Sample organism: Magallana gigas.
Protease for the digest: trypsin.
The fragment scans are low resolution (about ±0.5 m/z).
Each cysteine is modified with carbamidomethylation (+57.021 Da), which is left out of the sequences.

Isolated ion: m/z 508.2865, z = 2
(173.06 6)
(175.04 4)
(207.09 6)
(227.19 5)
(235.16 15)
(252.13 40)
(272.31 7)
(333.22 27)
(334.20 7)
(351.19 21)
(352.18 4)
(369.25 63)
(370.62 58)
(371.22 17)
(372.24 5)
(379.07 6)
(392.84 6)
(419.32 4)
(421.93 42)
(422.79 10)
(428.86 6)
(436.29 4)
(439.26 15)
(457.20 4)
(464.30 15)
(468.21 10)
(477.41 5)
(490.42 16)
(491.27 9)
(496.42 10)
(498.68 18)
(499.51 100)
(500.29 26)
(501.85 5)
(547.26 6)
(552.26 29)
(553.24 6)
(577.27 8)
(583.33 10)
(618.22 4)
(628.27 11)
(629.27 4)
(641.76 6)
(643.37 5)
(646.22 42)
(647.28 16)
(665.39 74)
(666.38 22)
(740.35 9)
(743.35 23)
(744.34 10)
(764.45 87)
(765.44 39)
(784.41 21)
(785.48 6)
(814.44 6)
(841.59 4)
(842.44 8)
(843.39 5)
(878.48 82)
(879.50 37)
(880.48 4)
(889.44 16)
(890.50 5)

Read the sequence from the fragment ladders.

Neutral precursor mass: 1014.558 Da, from m/z 508.2865 at charge 2+.

y series | from C-terminus | start H2O + H+ (19.018):
y1 175.04: +156.02 = R
y3 439.26: +264.22 = a gap that fits T + Y (order open)
y4 552.26: +113.00 = L/I
y5 665.39: +113.13 = L/I
y6 764.45: +99.06 = V
y7 878.48: +114.03 = N
Delta (MH+ - last y): 137.09 = H

b-ion series, N-terminus onward, starting at 1.007 (a proton):
b2 252.13: +251.12 = a gap that fits H + N (order open)
b3 351.19: +99.06 = V
b4 464.30: +113.11 = L/I
b5 577.27: +112.97 = L/I
b6 740.35: +163.08 = Y
b7 841.59: +101.24 = T
The whole peptide (MH+ - H2O) lies 155.97 above the last b ion, matching R

The peptide that matches is HNVILYTR, with a calculated mass of 1014.561 Da. Telling L from I takes more than these masses.

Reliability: near certain, 99%
Ion assignments: 175.04 = y1; 235.16 = b2-NH3; 252.13 = b2; 333.22 = b3-H2O or y5²⁺; 351.19 = b3; 352.18 = b3 13C; 370.62 = b6²⁺; 436.29 = a4; 439.26 = y3; 464.30 = b4; 499.51 = p-H2O²⁺; 552.26 = y4; 553.24 = y4 13C; 577.27 = b5; 665.39 = y5; 666.38 = y5 13C; 740.35 = b6; 764.45 = y6; 765.44 = y6 13C; 841.59 = b7; 878.48 = y7; 879.50 = y7 13C